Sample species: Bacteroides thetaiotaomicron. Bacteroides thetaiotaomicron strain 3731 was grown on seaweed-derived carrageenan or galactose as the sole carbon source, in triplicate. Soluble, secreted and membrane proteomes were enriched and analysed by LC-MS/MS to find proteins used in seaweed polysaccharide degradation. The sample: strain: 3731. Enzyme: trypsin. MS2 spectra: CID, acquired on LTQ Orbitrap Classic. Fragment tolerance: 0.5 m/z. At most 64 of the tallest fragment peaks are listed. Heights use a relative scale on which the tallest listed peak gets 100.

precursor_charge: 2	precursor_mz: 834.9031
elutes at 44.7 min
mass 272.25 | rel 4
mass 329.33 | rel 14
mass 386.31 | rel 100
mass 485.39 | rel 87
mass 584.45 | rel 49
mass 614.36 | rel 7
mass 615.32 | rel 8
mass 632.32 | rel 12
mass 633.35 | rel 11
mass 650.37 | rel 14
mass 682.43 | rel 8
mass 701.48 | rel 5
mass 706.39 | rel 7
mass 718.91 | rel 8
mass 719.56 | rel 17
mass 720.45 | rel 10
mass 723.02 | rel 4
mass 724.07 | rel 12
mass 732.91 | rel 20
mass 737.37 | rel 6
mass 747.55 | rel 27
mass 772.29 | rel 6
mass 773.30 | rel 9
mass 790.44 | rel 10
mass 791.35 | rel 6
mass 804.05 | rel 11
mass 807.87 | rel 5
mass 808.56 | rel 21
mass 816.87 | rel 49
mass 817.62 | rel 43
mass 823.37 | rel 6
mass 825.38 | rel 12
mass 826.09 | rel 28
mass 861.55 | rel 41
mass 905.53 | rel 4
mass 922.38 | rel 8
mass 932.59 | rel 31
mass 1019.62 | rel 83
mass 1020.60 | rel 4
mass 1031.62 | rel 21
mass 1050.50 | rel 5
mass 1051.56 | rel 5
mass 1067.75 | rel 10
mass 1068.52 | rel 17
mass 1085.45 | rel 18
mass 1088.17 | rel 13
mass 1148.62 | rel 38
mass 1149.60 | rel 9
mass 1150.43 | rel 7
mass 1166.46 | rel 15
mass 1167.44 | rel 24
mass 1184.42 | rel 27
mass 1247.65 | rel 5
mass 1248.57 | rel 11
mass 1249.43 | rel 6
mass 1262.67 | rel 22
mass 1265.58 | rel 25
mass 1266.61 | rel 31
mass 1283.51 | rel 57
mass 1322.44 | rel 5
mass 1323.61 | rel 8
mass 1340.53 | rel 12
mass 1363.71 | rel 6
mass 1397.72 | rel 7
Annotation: y2 (272.25) | y3 (329.33) | y4 (386.31) | y5 (485.39) | y6 (584.45) | b6-H2O (632.32) | b6 (650.37) | y13(2+) (682.43) | y14-H2O(2+) (724.07) | y14(2+) (732.91) | b7 (737.37) | y7 (747.55) | b8-H2O (790.44) | b8 (808.56) | precursor-H2O(2+) (826.09) | y8 (861.55) | b9-NH3 (905.53) | b9 (922.38) | y9 (932.59) | y10 (1019.62) | y10 13C (1020.60) | b10-NH3 (1068.52) | b10 (1085.45) | y11 (1148.62) | y11 13C (1149.60) | y12 (1262.67) | b12-H2O (1265.58) | b12-NH3 (1266.61) | b13-NH3 (1323.61) | y13 (1363.71) | b14 (1397.72)
Call: GFTTNESANYVVGGPR (0.99)
PTMs: none; Elemental formula: C72H109N21O25; Theoretical neutral mass: 1667.7903 Da; Mass error: +0.8 ppm; Share of listed intensity explained: 63%; Cleavages seen: 13 of 15; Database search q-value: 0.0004; Observed mass: 1667.792 Da; Residues whose order the peaks leave open: G1-F2, P15-R16